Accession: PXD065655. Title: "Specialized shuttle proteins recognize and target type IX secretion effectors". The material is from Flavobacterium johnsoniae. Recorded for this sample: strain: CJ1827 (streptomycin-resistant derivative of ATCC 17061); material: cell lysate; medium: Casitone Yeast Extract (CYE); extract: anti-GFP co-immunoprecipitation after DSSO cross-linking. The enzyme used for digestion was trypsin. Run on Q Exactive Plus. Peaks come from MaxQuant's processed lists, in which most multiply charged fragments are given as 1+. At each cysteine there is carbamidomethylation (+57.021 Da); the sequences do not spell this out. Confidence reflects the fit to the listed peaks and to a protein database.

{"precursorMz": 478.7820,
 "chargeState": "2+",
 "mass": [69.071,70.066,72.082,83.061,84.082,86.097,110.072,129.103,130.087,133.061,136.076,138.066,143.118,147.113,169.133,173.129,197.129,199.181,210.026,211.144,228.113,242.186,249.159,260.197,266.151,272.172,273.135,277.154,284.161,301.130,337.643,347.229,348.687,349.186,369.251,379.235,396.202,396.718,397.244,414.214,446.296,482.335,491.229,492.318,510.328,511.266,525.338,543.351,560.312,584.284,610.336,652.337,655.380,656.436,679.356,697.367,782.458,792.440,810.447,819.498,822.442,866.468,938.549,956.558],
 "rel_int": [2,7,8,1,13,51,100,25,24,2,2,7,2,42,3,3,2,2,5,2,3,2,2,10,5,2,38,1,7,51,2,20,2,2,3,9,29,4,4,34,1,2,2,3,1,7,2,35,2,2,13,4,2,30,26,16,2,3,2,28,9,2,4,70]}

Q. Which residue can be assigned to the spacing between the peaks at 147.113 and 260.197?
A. A difference of 113.084 is observed; it matches leucine or isoleucine (L/I), residue mass 113.084.

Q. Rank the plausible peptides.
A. HYLPVSIK
P(correct): 0.99
Other candidates: nothing close

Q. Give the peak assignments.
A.
70.066,imm(P)
72.082,imm(V)
84.082,imm(K-NH3)
86.097,imm(L/I)
110.072,imm(H)
129.103,y1-H2O
130.087,y1-NH3
136.076,imm(Y)
147.113,y1
169.133,internal PV-CO
197.129,internal PV
211.144,internal LP
242.186,y2-H2O
249.159,internal YL-CO
260.197,y2
266.151,internal PVS-H2O
273.135,a2
277.154,internal YL
284.161,internal PVS
301.130,b2
347.229,y3
349.186,b6++
396.202,b3-H2O
397.244,internal LPVS
414.214,b3
446.296,y4
511.266,b4
525.338,y5-H2O
543.351,y5
610.336,b5
656.436,y6
679.356,b6-H2O
697.367,b6
782.458,a7
792.440,b7-H2O
810.447,b7
819.498,y7
956.558,precursor

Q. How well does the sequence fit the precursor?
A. The theoretical m/z is 478.7818, which gives an error of +0.4 ppm.

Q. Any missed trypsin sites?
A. Zero.

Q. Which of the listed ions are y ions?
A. y1, y2, y3, y4, y5, y6 and y7.

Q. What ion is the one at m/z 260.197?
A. The signal at m/z 260.197 is annotated y2: the last 2 residues (IK), charge 1+.